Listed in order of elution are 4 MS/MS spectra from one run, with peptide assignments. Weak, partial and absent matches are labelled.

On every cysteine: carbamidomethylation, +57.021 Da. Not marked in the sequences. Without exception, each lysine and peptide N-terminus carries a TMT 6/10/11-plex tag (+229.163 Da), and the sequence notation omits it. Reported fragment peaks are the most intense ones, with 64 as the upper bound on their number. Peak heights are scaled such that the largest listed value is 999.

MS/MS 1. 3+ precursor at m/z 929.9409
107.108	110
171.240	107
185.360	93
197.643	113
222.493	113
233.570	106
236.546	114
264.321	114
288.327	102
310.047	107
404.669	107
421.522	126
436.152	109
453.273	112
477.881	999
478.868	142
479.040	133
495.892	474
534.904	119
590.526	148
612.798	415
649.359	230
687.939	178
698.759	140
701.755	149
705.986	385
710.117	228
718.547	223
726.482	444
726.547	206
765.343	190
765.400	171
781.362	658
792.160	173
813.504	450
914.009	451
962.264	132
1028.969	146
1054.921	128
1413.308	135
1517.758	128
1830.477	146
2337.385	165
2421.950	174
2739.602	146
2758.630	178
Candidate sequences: no confident match

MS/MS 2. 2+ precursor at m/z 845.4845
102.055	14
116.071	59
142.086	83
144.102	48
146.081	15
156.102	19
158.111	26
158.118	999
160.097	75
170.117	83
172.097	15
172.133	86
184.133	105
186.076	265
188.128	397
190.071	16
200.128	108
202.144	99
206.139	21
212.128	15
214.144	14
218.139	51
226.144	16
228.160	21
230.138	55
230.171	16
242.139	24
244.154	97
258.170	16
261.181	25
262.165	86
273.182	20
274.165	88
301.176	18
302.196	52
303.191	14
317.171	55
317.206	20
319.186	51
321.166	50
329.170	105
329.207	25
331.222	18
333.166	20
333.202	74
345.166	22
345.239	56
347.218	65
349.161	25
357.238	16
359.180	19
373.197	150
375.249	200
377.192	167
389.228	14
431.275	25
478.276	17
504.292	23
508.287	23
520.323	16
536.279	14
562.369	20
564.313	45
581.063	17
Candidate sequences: unknown

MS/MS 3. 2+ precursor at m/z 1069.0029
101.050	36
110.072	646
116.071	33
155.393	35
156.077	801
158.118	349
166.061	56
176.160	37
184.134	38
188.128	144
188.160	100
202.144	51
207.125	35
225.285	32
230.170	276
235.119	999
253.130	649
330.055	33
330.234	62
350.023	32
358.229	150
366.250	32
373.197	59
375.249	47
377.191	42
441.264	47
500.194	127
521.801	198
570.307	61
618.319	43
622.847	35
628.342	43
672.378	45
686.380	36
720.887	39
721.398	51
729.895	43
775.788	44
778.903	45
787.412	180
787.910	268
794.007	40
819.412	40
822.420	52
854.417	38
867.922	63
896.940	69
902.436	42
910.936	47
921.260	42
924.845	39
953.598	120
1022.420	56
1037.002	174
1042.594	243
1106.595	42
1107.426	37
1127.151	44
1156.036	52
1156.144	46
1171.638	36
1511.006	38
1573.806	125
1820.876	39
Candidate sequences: no peptide assigned

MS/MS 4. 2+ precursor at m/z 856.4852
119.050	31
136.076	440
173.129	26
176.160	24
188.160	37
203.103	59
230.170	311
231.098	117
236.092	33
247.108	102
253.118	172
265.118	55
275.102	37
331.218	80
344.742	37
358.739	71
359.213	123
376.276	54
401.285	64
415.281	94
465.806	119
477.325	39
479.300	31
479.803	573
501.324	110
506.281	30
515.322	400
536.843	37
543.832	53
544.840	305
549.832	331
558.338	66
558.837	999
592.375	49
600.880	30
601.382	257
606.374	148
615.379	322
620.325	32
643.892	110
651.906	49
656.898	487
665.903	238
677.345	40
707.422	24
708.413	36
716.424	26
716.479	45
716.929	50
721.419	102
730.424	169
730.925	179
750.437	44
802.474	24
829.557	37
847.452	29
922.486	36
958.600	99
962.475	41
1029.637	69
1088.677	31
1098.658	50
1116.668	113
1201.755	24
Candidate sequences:
#1 EKLEASITEYA, 90%
Chemical formula: C71[13C]8H128N14[15N]2O25 | Precursor error: +6.6 ppm | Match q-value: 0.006 | Protein match: Thioredoxin (Txn, P10639) | Residues: 95-105
Peak identities: 253.118: y2 | 359.213: b1 | 829.557: b3 | 958.600: b4 | 1029.637: b5 | 515.322: b5^2+ | 1116.668: b6 | 558.837: b6^2+ | 615.379: b7^2+ | 665.903: b8^2+ | 730.424: b9^2+ | 1098.658: b6-H2O | 549.832: b6-H2O^2+ | 606.374: b7-H2O^2+ | 656.898: b8-H2O^2+ | 721.419: b9-H2O^2+ | 331.218: a1 | 1088.677: a6 | 203.103: internal TE-CO | 231.098: internal TE | 136.076: imm. Y | 230.170: whole tag | 730.925: b9^2+ isotope

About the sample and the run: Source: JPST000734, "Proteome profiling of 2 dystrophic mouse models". Biological source: Mus musculus. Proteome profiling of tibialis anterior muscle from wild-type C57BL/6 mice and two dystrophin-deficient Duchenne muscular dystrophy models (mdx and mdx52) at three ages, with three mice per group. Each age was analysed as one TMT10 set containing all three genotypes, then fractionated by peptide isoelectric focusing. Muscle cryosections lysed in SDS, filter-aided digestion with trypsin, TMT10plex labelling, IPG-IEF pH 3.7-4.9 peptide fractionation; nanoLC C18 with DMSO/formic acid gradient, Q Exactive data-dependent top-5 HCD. Sample conditions: strain: C57BL/6 background; material: tibialis anterior muscle; health: mixed: healthy and Duchenne muscular dystrophy models; time: 16 weeks of age; multiplexed genotypes: wild type, mdx, mdx52 (3 mice each); fraction: IEF fraction 32. The protein sample was treated with trypsin for digestion. Instrument = Q Exactive; fragmentation = HCD.